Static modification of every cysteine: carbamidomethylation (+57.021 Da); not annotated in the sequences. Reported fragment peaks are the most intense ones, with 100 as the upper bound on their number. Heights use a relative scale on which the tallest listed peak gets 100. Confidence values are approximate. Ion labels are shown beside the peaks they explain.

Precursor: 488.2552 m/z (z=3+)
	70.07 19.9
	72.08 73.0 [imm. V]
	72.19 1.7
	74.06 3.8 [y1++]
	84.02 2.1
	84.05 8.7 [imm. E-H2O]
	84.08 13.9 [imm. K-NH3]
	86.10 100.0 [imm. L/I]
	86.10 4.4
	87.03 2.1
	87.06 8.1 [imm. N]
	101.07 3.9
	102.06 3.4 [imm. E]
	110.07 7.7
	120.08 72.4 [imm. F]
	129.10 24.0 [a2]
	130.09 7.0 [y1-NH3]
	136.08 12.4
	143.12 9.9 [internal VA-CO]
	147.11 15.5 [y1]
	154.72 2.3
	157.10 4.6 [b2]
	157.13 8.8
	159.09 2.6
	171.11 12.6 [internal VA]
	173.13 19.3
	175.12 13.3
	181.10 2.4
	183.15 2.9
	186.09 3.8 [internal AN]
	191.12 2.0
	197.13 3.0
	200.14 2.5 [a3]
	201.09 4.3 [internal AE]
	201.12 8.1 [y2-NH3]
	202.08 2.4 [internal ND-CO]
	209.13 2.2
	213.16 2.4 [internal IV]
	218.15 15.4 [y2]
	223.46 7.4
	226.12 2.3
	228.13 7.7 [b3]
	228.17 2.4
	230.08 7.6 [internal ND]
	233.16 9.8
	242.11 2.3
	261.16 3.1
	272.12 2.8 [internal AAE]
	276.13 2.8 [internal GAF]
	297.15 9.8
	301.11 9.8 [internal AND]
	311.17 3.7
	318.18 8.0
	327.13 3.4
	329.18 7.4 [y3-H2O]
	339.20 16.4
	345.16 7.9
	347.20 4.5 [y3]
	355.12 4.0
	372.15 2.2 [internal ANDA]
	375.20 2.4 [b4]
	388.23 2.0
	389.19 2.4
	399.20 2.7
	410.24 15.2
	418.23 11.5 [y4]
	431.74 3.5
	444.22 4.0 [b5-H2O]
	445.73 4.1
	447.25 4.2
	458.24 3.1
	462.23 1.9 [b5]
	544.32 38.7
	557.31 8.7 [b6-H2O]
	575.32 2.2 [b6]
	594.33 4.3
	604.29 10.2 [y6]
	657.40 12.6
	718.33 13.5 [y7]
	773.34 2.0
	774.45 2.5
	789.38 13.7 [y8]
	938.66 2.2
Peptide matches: {"VGAFSIVANDAAEAK": "confident"}
Mods: none
Molecular formula: C64H103N17O22
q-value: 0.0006

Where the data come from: Organism(s): Verticillium dahliae JR2. The study tests whether the clock proteins Frq and Frh of the plant pathogenic fungus Verticillium dahliae form a complex, and whether this depends on arginine 806 of Frh. GFP pull-downs from strains expressing Frh-GFP or Frh(R806H)-GFP were compared with a wild-type control carrying free GFP, in three biological replicates. Enzyme: trypsin. Mass spectrometer used: Q Exactive HF. Processing: isotope clusters collapsed and converted to charge 1; other peaks left as measured.